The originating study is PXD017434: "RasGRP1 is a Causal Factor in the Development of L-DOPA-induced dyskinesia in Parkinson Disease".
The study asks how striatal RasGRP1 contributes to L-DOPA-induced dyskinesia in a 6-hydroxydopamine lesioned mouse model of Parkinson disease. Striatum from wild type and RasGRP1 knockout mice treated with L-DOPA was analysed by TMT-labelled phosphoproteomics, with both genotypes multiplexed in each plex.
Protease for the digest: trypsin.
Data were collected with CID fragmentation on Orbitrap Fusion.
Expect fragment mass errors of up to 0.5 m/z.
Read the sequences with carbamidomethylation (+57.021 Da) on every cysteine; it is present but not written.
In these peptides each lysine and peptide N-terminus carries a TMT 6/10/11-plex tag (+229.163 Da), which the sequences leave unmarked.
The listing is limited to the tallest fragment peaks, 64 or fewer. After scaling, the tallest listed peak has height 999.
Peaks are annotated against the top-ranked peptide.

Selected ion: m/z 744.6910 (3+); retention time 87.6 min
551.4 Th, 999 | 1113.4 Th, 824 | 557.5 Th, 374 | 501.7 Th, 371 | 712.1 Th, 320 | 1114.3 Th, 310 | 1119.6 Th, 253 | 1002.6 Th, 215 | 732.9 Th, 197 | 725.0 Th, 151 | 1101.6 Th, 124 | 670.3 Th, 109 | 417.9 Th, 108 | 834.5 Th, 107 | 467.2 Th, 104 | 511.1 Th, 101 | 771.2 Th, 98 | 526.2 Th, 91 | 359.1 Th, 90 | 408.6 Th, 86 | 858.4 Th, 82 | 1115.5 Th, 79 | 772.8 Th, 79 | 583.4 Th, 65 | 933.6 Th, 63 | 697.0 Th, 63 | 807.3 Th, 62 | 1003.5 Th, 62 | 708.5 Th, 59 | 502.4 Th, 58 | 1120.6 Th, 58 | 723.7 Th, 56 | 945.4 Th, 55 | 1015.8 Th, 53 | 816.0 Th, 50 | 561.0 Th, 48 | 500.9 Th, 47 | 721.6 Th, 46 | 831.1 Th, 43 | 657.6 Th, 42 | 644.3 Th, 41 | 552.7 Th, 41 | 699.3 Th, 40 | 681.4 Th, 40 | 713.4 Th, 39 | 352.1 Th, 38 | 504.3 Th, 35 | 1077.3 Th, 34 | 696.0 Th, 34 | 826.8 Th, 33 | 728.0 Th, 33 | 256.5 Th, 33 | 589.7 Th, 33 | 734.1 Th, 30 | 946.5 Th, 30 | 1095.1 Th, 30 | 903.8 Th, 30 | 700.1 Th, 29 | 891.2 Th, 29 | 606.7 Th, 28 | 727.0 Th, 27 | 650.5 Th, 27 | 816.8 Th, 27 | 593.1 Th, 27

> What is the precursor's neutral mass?
Applying (m/z − 1.00728) × 3 yields 2231.051 Da.

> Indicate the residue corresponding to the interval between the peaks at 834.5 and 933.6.
The peaks are 99.1 apart, matching valine (V) with residue mass 99.1.

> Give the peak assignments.
1113.4: y11+; 557.5: y11++; 712.1: parent-H3PO4+++; 1114.3: y11+ M+1; 1119.6: b9+; 1002.6: b8-H2O+; 1101.6: b9-H2O+; 670.3: y6+; 417.9: b6++ or b2+; 834.5: b6+; 467.2: b7++; 771.2: y7+; 526.2: y4+; 359.1: y3+; 858.4: y8+; 583.4: y5+; 933.6: b7+; 1003.5: b8-H2O+ M+1; 1120.6: b9+ M+1; 945.4: y9+; 644.3: b11++; 946.5: y9+ M+1; 606.7: y12++; 650.5: y13++

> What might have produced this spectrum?
TSSESIVSVPASSTSGS(ph)PSR (prob. 0.90); or TSSESIVSVPASSTSGSPS(ph)R (prob. 0.05)

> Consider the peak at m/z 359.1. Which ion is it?
The annotation at m/z 359.1 is y3+, which stands for the last 3 residues (PSR), charge 1+.

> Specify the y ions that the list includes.
y3, y4, y5, y6, y7, y8, y9, y11, y12 and y13.